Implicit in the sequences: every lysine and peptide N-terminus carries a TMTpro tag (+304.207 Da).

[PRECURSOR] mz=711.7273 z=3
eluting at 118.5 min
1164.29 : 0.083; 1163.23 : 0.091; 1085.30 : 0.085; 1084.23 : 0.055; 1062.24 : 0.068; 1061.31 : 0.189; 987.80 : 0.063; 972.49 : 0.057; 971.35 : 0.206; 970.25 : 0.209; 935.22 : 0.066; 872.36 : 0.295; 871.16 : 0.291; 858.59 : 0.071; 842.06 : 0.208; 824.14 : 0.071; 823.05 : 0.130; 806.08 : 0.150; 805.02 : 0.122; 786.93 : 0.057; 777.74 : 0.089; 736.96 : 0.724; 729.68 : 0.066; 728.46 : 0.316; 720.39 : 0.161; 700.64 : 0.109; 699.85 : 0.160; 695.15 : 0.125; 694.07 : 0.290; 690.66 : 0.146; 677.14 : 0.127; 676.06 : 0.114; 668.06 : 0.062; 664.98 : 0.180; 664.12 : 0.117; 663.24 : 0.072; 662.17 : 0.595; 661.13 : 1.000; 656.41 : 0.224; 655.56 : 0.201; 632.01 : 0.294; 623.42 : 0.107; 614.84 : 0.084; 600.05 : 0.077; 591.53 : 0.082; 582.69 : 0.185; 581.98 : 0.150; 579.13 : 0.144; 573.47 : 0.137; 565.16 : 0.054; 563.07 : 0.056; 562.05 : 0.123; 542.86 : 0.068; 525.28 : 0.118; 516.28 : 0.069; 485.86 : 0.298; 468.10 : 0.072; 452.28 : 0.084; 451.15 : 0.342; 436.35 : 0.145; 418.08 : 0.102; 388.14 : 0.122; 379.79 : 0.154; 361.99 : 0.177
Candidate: ISGVPIVNN[Ammonia-loss]EEDQK
ID confidence: possible, 60%
Other candidates: something unlisted - possible, 40%
Neutral mass: 2132.160 Da
Fragment ions:
418.08  b1+
451.15  y1+
452.28  y1+ isotope
485.86  b7++
542.86  b8++
562.05  b3+
563.07  b3+ isotope
579.13  y2+
581.98  y7++ or b9-H2O++
591.53  b9++
632.01  y8++
655.56  b10++
661.13  b4+
676.06  y3-H2O+
677.14  y3-NH3+
694.07  y3+
695.15  y3+ isotope
720.39  b11++
736.96  y10++
823.05  y4+
824.14  y4+ isotope
871.16  b6+
935.22  y5-NH3+
970.25  b7+
1084.23  b8+
1163.23  y7+
1164.29  y7+ isotope

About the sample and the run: Sample source (organism): Bacillus phage SPO1. Experimental condition: material: phage-infected cell lysate; extract: soluble protein after heat treatment (PISA); multiplexed conditions: buffer control, 3′3′-cGAMP 200 µM, 3′3′-cGG 200 µM; heat gradient 48–58 °C. Proteins were subjected to digestion with trypsin. Instrument: Orbitrap Eclipse; fragmentation: CID. MS2 resolution: low (0.5 m/z tolerance).